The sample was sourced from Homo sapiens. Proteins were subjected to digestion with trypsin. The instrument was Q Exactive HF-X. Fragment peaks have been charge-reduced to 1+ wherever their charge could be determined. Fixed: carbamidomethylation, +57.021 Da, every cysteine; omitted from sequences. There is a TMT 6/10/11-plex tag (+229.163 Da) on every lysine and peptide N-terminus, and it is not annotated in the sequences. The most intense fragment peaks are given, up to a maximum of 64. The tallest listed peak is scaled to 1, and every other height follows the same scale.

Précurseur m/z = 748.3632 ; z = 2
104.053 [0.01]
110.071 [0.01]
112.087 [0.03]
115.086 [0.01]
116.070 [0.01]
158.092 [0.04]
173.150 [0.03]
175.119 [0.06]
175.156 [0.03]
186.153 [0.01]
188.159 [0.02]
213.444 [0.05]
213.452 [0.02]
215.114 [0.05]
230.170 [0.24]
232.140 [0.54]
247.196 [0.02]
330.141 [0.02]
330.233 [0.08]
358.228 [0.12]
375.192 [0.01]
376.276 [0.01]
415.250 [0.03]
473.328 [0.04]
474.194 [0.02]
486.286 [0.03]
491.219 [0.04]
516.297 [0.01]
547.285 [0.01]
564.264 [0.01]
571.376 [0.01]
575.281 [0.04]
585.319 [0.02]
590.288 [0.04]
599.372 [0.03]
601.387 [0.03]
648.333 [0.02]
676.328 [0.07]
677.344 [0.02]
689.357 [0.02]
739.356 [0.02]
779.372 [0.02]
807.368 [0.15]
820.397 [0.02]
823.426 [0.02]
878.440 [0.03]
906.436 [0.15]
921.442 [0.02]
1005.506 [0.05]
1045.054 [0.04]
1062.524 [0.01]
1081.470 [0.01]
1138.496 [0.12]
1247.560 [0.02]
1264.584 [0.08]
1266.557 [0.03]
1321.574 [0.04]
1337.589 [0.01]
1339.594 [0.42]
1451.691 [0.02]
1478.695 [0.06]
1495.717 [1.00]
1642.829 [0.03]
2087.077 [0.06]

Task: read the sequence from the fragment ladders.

The precursor, m/z 748.3632 with charge state 2+, has neutral mass 1494.712 Da.

y ions in order from the C-terminus, measured from water plus a proton (19.018):
y1 175.119: +156.101 = R
y2 232.140: +57.021 = G
y? 491.219: +259.079 = residues left unassigned
y? 590.288: +99.069 = V
y? 689.357: +99.069 = V
y? 820.397: +131.040 = M
y? 921.442: +101.045 = T
y? 1081.470: +160.028 = C(+57.02)
y? 1138.496: +57.026 = G
From the last y ion up to MH+: 357.22 = Q with the terminal +229.16

b-ion series, N-terminus onward, starting at 1.007 (a proton):
b1 358.228: +357.221 = Q with the terminal +229.16
b2 415.250: +57.022 = G
b3 575.281: +160.031 = C(+57.02)
b4 676.328: +101.047 = T
b5 807.368: +131.040 = M
b6 906.436: +99.068 = V
b7 1005.506: +99.070 = V
b8 1062.524: +57.018 = G
b10 1264.584: +202.060 = tentatively A + M, or D + S, order unknown
Remainder from the last b ion to MH+ minus water: 213.12 = tentatively G + R, or N + V, order unknown

These singly charged ions give only part of the sequence: QGCTMVVG{202.060}GR.

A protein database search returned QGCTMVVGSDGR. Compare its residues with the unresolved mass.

202.060 = SD (calculated 202.059)
The peptide's calculated mass is 1494.712 Da.

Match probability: 99%
Peaks accounted for:
| m/z | ion |
|---|---|
| 175.119 | y1 |
| 232.140 | y2 |
| 491.219 | y5 |
| 590.288 | y6 |
| 689.357 | y7 |
| 820.397 | y8 |
| 921.442 | y9 |
| 1081.470 | y10 |
| 1138.496 | y11 |
| 358.228 | b1 |
| 415.250 | b2 |
| 575.281 | b3 |
| 676.328 | b4 |
| 807.368 | b5 |
| 906.436 | b6 |
| 1005.506 | b7 |
| 1062.524 | b8 |
| 1264.584 | b10 |
| 158.092 | y1-NH3 |
| 215.114 | y2-NH3 |
| 330.141 | y3-NH3 |
| 474.194 | y5-NH3 |
| 1247.560 | b10-NH3 |
| 330.233 | a1 |
| 547.285 | a3 |
| 648.333 | a4 |
| 779.372 | a5 |
| 878.440 | a6 |
| 739.356 | parent-H2O++ |
| 1495.717 | parent |
| 104.053 | Imm-M |
| 112.087 | Imm-R-NH3 |
| 230.170 | tag ion |